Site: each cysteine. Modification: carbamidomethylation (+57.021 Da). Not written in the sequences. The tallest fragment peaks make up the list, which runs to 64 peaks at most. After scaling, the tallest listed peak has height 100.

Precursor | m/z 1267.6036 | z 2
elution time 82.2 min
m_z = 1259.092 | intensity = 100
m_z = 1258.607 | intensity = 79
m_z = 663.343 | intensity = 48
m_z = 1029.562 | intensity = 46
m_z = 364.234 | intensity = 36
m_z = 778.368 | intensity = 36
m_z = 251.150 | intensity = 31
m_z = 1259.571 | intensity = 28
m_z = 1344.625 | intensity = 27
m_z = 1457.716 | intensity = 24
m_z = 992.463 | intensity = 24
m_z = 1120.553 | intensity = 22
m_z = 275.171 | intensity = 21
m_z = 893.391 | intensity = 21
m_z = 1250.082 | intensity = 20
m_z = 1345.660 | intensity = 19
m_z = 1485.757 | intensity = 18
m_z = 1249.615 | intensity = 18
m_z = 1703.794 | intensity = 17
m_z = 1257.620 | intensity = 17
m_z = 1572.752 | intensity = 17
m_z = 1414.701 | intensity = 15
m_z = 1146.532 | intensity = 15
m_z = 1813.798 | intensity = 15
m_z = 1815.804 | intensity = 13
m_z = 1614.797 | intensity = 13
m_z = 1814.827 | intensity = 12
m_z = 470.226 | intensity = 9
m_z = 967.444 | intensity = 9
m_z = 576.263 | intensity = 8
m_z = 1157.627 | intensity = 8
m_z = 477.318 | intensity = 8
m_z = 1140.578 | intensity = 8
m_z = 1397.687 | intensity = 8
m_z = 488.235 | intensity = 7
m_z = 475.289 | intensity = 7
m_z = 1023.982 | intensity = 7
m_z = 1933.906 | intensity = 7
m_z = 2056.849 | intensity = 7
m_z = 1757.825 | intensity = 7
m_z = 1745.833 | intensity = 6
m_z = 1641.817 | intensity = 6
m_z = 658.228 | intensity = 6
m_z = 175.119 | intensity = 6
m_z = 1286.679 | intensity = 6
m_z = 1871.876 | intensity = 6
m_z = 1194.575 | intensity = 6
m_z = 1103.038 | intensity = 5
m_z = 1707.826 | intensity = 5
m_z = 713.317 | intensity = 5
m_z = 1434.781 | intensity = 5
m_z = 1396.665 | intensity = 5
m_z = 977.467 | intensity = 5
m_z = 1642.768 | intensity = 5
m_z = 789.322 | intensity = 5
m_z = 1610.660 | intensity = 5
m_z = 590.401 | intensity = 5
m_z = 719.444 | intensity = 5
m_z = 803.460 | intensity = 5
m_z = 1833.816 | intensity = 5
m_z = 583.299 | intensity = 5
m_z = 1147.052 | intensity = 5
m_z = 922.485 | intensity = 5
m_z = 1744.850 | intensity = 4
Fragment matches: {"y1 +R": 175.119, "y7": 663.343, "y8 +D": 778.368, "y9 +D": 893.391, "y10 +V": 992.463, "y11 +K": 1120.553, "y12 +H": 1257.620, "y13 +S": 1344.625, "y14 +I": 1457.716, "y15 +D": 1572.752, "y16 +M": 1703.794, "y18 +TE": 1933.906, "y18++": 967.444, "y19++ +L": 1023.982, "y21++ +SA": 1103.038, "y22++ +S": 1146.532, "b5": 488.235, "b15": 1641.817, "b17 +DD": 1871.876, "y17-H2O": 1814.827, "y17-NH3": 1815.804, "y23-NH3++": 1194.575, "b5-H2O": 470.226, "b6-H2O": 583.299, "b12-H2O": 1259.571, "b13-H2O": 1396.665, "p-H2O++": 1258.607, "p-NH3++": 1259.092}
Best candidate: ELSSALTEMDISHKVDDSSGSIGR
Conf.: 99%
Modified residues: none
Theoretical neutral mass: 2533.1966 Da
Precursor mass error: -1.6 ppm
Intensity explained: 59%
Protein: Glycine--tRNA ligase (NEMVEDRAFT_v1g162025, A7RRU7)
Position in protein: 580-603
Protein's organism: Nematostella vectensis
Measured neutral mass: 2533.193 Da

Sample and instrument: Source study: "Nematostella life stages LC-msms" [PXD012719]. organism=Nematostella vectensis. Peptides were generated by digestion with trypsin. The spectra come from Q Exactive, and fragmentation was by HCD.